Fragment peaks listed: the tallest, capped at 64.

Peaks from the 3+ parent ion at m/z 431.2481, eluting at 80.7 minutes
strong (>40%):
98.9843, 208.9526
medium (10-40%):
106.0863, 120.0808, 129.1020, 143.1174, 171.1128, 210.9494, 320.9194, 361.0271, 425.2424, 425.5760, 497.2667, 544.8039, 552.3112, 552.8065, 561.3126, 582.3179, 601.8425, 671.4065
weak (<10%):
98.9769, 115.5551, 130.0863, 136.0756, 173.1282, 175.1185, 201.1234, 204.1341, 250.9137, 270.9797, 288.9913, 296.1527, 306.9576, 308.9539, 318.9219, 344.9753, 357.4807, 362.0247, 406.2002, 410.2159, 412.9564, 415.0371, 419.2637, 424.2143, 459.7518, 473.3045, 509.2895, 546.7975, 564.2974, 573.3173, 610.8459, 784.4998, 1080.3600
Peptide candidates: unknown
Measured neutral mass: 1290.722 Da

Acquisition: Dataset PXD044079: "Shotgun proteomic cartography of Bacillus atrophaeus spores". The analysed material came from Bacillus atrophaeus ATCC 9372. The protein sample was treated with trypsin for digestion. For these measurements the instrument was Q Exactive HF.